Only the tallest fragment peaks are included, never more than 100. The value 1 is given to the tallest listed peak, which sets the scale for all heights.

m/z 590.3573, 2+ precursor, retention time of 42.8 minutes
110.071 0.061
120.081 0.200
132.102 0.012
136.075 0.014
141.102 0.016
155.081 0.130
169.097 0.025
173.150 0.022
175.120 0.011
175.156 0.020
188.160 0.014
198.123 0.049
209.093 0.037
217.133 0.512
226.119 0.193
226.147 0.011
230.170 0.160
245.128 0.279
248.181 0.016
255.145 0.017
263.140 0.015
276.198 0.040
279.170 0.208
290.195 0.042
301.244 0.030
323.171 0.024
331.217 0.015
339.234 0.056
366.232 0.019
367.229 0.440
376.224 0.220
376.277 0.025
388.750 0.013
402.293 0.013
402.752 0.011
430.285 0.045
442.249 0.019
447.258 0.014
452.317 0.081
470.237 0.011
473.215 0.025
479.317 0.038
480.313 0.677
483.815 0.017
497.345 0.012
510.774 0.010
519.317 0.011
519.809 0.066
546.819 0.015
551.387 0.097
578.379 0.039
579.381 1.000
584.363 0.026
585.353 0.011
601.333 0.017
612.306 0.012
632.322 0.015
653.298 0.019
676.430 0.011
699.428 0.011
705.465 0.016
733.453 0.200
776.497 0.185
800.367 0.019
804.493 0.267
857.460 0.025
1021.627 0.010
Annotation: 132.102 y1 +L, 279.170 y2 +F, 376.224 y3 +P, 447.258 y4 +A, 601.333 y6 +PG, 367.229 b1 +(tmt)-H, 480.313 b2 +L, 579.381 b3 +V, 676.430 b4 +P, 733.453 b5 +G, 804.493 b6 +A, 402.752 b6²⁺, 339.234 a1, 452.317 a2, 551.387 a3, 705.465 a5, 776.497 a6, 141.102 int AP-CO, 155.081 int PG, 169.097 int AP, 217.133 int PF-CO, 226.119 int PGA, 245.128 int PF, 323.171 int PGAP, 470.237 int PGAPF, 110.071 immonium H, 120.081 immonium F, 230.170 whole tag
Plausible peptides:
#1 (tmt)-HLVPGAPFL [99%]
Monoisotopic mass: 1178.7015 Da
Cleavages seen: 8 of 8
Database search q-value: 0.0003
Specificity: one end was not made by the enzyme
Order not fixed by the main ion series: none

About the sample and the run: Derived from Homo sapiens. Digested with trypsin. Data were collected with HCD fragmentation on Orbitrap Exploris 480.